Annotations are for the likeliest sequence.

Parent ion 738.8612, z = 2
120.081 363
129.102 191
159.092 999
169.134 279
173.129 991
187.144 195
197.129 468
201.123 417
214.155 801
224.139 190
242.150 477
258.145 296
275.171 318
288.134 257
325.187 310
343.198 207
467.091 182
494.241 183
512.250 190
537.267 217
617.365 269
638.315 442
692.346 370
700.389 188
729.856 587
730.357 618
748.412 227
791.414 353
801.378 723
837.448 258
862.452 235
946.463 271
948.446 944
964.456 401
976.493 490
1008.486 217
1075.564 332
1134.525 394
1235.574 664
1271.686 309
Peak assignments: y2 = 275.171; y4 = 537.267; y5 = 638.315; y6 = 801.378; y7 = 948.446; y8 = 1134.525; y9 = 1235.574; b2 = 242.150; b3 = 343.198; y1-H2O = 129.102; y2-NH3 = 258.145; b2-H2O = 224.139; b3-H2O = 325.187; b4-NH3 = 512.250; a2 = 214.155; p-H2O 2+ = 729.856; internal TW = 288.134; immonium F = 120.081; immonium W = 159.092; p-H2O 2+ isotope = 730.357
Peptide call: QLTWFYTFDQK
Estimated probability: 99%
Theoretical neutral mass: 1475.7085 Da
Precursor error: -0.5 ppm
Matched intensity: 58%
Backbone bonds with an ion: 7 of 10
Protein: CD48 antigen (CD48, P09326)
Residues: 55-65
Probably co-isolated: ASAFALQEQPVVNAVIDDTTK/3 at m/z 739.72, with y6 = 692.346; y7 = 791.414; y8 = 862.452; b9 = 946.463; y9 = 976.493; y10 = 1075.564; y12 = 1271.686

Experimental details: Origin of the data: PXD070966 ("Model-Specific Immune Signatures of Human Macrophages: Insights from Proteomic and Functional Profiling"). Organism(s): Homo sapiens. enzyme=trypsin. The fragmentation method was HCD, and the measurements were made on Orbitrap Exploris 480.